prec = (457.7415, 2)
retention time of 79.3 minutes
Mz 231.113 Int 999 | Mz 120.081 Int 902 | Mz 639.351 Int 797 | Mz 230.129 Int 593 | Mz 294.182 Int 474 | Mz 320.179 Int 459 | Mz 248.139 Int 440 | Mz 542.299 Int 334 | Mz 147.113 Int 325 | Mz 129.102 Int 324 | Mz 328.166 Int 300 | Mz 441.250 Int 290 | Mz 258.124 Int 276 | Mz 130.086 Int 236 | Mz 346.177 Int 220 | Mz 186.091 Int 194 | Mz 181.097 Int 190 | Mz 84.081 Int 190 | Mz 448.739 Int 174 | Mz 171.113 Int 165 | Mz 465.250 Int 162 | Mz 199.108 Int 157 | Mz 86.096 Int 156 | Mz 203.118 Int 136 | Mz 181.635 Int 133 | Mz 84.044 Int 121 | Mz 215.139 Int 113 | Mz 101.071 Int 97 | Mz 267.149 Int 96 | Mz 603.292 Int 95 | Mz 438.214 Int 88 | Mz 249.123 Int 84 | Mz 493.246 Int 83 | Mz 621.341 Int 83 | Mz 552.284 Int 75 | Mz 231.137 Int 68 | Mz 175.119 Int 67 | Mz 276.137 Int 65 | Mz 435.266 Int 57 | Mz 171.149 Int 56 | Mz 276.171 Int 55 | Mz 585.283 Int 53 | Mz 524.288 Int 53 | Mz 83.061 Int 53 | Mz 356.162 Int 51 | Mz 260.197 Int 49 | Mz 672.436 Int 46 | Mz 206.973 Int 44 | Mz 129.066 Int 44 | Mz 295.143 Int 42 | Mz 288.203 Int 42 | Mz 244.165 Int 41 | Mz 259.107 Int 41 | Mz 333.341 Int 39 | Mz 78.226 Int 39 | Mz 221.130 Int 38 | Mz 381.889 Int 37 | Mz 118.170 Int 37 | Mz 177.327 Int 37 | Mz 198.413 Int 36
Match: QFPTFFK
Assignment confidence: near certain
Modifications: none | Monoisotopic mass: 913.4698 Da | Error: -1.5 ppm | Matched intensity: 77%
Fragment annotation: immonium Q-NH3 = 84.04 | immonium K-NH3 = 84.08 | a1 = 101.07 | immonium F = 120.08 | y1-H2O = 129.10 | y1-NH3 = 130.09 | y1 = 147.11 | internal PT-CO = 171.11 | internal PT-H2O = 181.10 | internal PT = 199.11 | internal TF-CO = 221.13 | internal TF-H2O = 231.11 | a2 = 248.14 | internal TF = 249.12 | b2-H2O = 258.12 | b2-NH3 = 259.11 | internal FF-CO = 267.15 | b2 = 276.14 | y2-H2O = 276.17 | y2 = 294.18 | internal FF = 295.14 | y5^2 = 320.18 | internal FPT-H2O = 328.17 | internal FPT = 346.18 | b3-NH3 = 356.16 | y3 = 441.25 | parent-H2O^2 = 448.74 | internal FPTF = 493.25 | y4-H2O = 524.29 | y4 = 542.30 | b5-H2O = 603.29 | y5-H2O = 621.34 | y5 = 639.35

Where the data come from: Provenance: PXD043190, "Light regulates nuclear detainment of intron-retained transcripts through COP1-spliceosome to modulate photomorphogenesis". The biological source of the sample is Arabidopsis thaliana. Proteins were cut into peptides with trypsin. Instrument = Orbitrap Fusion; fragmentation = HCD.